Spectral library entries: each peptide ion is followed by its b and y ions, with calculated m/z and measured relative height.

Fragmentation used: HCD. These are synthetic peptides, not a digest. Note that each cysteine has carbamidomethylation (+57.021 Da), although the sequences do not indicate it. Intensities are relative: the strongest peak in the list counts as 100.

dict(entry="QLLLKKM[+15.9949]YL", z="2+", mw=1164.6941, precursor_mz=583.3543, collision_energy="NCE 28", peaks=[(132.102,4,"y1"),(242.150,50,"b2"),(295.165,27,"y2"),(349.699,2,"y5²⁺"),(355.234,36,"b3"),(406.241,10,"y6²⁺"),(442.201,14,"y3"),(462.783,26,"y7²⁺"),(468.318,6,"b4"),(517.807,26,"b8²⁺"),(519.325,17,"y8²⁺"),(570.296,37,"y4"),(596.413,3,"b5"),(698.391,52,"y5"),(724.508,7,"b6"),(811.475,60,"y6"),(871.543,7,"b7"),(924.559,100,"y7"),(1037.643,7,"y8")])

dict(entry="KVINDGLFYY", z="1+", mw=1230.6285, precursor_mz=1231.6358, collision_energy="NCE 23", peaks=[(455.298,5,"b4"),(570.325,56,"b5"),(627.346,4,"b6"),(740.430,52,"b7"),(887.499,78,"b8"),(891.388,8,"y7"),(1004.472,12,"y8"),(1050.562,100,"b9"),(1103.541,5,"y9")])

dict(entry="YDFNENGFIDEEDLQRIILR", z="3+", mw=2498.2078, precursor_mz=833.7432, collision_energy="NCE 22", peaks=[(175.119,4,"y1"),(279.098,100,"b2"),(335.740,1,"y5²⁺"),(426.166,30,"b3"),(456.311,6,"y7²⁺"),(513.825,5,"y8²⁺"),(540.209,21,"b4"),(578.346,4,"y9²⁺"),(642.867,13,"y10²⁺"),(669.251,27,"b5"),(700.381,32,"y11²⁺"),(756.923,40,"y12²⁺"),(830.457,20,"y13²⁺"),(840.316,2,"b7"),(858.968,63,"y14²⁺"),(911.615,1,"y7"),(915.989,73,"y15²⁺"),(980.510,33,"y16²⁺"),(1037.532,38,"y17²⁺"),(1100.468,2,"b9"),(1111.066,23,"y18²⁺")])

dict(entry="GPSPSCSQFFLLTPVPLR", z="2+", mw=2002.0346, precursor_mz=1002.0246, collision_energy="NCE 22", peaks=[(175.119,11,"y1"),(242.114,6,"b3"),(385.256,31,"y3"),(581.377,51,"y5"),(586.229,7,"b6"),(682.425,67,"y6"),(795.509,14,"y7"),(881.471,100,"y15²⁺"),(908.593,16,"y8"),(924.987,14,"y16²⁺"),(1055.661,17,"y9"),(1202.730,9,"y10"),(1321.625,26,"b12"),(1422.672,16,"b13")])

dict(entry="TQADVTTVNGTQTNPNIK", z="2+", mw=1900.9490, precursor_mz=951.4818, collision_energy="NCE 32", peaks=[(147.113,5,"y1"),(230.114,88,"b2"),(260.197,8,"y2"),(301.151,21,"b3"),(374.240,6,"y3"),(416.178,48,"b4"),(471.293,100,"y4"),(515.246,17,"b5"),(585.336,22,"y5"),(616.294,8,"b6"),(686.383,20,"y6"),(717.341,4,"b7"),(814.442,10,"y7"),(816.410,4,"b8"),(915.489,7,"y8"),(972.511,26,"y9"),(987.474,1,"b10"),(1086.554,51,"y10"),(1088.522,1,"b11"),(1185.622,18,"y11"),(1286.670,20,"y12"),(1317.628,1,"b13"),(1387.718,31,"y13"),(1486.786,6,"y14"),(1601.813,5,"y15"),(1672.850,5,"y16")])

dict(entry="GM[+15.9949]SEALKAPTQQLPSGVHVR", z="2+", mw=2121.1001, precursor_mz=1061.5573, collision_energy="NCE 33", peaks=[(175.119,9,"y1"),(205.064,3,"b2"),(411.246,4,"y3"),(492.176,5,"b5"),(605.260,9,"b6"),(659.865,4,"y12²⁺"),(695.383,5,"y13²⁺"),(733.355,3,"b7"),(751.421,39,"y7"),(759.431,6,"y14²⁺"),(804.392,24,"b8"),(851.492,3,"y16²⁺"),(864.505,5,"y8"),(992.564,3,"y9"),(1318.723,100,"y12"),(1371.694,3,"b13"),(1389.760,41,"y13"),(1517.855,6,"y14")])

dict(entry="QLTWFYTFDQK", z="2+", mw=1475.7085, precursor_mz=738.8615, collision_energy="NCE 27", peaks=[(147.113,11,"y1"),(242.150,56,"b2"),(275.171,40,"y2"),(343.198,29,"b3"),(390.198,22,"y3"),(474.727,1,"y7²⁺"),(529.277,3,"b4"),(537.267,26,"y4"),(567.766,6,"y8²⁺"),(618.290,3,"y9²⁺"),(638.314,54,"y5"),(676.345,3,"b5"),(801.378,95,"y6"),(839.409,1,"b6"),(940.456,1,"b7"),(948.446,100,"y7"),(1087.525,1,"b8"),(1134.526,45,"y8"),(1202.552,1,"b9"),(1235.573,77,"y9"),(1330.610,1,"b10"),(1348.657,5,"y10")])

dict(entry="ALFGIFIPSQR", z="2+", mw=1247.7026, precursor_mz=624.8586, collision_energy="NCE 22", peaks=[(175.119,1,"y1"),(185.128,14,"b2"),(303.178,1,"y2"),(332.197,9,"b3"),(374.211,1,"y6²⁺"),(389.218,30,"b4"),(430.753,2,"y7²⁺"),(459.264,1,"y8²⁺"),(487.262,90,"y4"),(502.302,35,"b5"),(532.798,34,"y9²⁺"),(589.340,2,"y10²⁺"),(600.346,32,"y5"),(649.371,22,"b6"),(747.415,100,"y6"),(762.455,20,"b7"),(859.508,1,"b8"),(860.499,11,"y7"),(917.520,26,"y8"),(1064.589,11,"y9"),(1074.598,1,"b10")])

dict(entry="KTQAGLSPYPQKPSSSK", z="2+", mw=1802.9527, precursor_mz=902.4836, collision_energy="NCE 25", peaks=[(429.246,13,"b4"),(486.267,10,"b5"),(505.262,99,"y5"),(599.351,42,"b6"),(633.357,12,"y6"),(686.383,48,"b7"),(785.915,9,"b15²⁺"),(787.912,28,"y15²⁺"),(829.431,32,"b16²⁺"),(838.436,100,"y16²⁺"),(858.468,46,"y8"),(946.499,40,"b9"),(1021.531,11,"y9"),(1118.584,74,"y10"),(1171.611,16,"b11"),(1205.616,50,"y11"),(1299.706,70,"b12"),(1318.700,16,"y12"),(1375.722,27,"y13")])

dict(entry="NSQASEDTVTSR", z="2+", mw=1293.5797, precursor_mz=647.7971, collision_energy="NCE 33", peaks=[(175.119,7,"y1"),(202.082,16,"b2"),(262.151,8,"y2"),(330.141,31,"b3"),(363.199,24,"y3"),(401.178,14,"b4"),(462.267,10,"y4"),(488.210,1,"b5"),(547.260,2,"y10²⁺"),(563.315,31,"y5"),(678.342,34,"y6"),(807.384,26,"y7"),(894.416,100,"y8"),(965.453,98,"y9"),(1093.512,16,"y10"),(1180.544,1,"y11")])

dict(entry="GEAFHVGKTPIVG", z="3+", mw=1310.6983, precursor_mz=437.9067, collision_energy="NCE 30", peaks=[(175.108,63,"y2"),(187.071,100,"b2"),(258.108,14,"b3"),(385.245,21,"y4"),(405.177,2,"b4"),(454.272,55,"y9²⁺"),(464.238,6,"b9²⁺"),(486.292,6,"y5"),(512.764,14,"b10²⁺"),(527.806,10,"y10²⁺"),(542.236,11,"b5"),(563.324,28,"y11²⁺"),(569.306,16,"b11²⁺"),(614.387,2,"y6"),(618.840,3,"b12²⁺"),(627.846,2,"y12²⁺"),(641.304,13,"b6"),(671.409,27,"y7"),(698.326,3,"b7"),(770.477,18,"y8"),(826.421,6,"b8"),(907.536,5,"y9"),(927.468,7,"b9")])